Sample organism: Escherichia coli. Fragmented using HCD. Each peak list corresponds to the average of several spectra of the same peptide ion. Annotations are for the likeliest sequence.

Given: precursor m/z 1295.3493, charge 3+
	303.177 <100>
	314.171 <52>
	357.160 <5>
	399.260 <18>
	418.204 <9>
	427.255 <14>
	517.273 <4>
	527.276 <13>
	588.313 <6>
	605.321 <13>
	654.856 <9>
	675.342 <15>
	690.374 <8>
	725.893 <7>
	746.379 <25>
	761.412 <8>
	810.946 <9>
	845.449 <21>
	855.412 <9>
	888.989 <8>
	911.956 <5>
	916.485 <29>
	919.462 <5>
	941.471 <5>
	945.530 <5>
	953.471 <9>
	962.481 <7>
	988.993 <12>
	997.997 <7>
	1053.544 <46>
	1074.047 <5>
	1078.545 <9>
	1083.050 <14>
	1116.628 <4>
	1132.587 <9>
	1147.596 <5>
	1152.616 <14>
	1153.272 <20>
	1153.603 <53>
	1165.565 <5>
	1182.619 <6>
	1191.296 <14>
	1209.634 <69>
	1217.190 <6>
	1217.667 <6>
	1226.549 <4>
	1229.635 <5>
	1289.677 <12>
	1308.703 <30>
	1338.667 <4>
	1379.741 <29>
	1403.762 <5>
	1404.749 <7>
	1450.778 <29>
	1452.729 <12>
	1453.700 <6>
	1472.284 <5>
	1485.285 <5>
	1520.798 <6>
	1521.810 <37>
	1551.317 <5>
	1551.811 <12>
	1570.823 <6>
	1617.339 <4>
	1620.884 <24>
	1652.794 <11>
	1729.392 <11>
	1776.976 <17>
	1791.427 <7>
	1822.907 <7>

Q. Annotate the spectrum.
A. {"303.177": "y2", "418.204": "y3", "517.273": "y4", "588.313": "y5", "675.342": "y6", "746.379": "y7", "845.449": "y8", "916.485": "y9", "1053.544": "y10", "527.276": "y10++", "1152.616": "y11", "1209.634": "y12", "605.321": "y12++", "1308.703": "y13", "654.856": "y13++", "1379.741": "y14", "690.374": "y14++", "1450.778": "y15", "725.893": "y15++", "1521.810": "y16", "761.412": "y16++", "1620.884": "y17", "810.946": "y17++", "1776.976": "y19", "888.989": "y19++", "945.530": "y20++", "1116.628": "y24++", "1403.762": "y30++", "1472.284": "y31++", "1551.317": "y33++", "1729.392": "y36++", "314.171": "b3", "427.255": "b4", "941.471": "b9", "1078.545": "b10", "1165.565": "b11", "1652.794": "b16", "855.412": "b17++", "1822.907": "b18", "911.956": "b18++", "962.481": "b19++", "997.997": "b20++", "1083.050": "b22++", "1132.587": "b23++", "1791.427": "b38++", "953.471": "b19-H2O++", "988.993": "b20-H2O++", "1074.047": "b22-H2O++", "399.260": "a4", "1289.677": "precursor-NH3+++", "357.160": "int PQM", "1551.811": "y33++ M+1"}

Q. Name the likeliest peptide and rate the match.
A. VVDIPQMGTHSTADTVGLTALGVVAAAVGVHAVASAVDQR
ID confidence: 0.99
Next best: none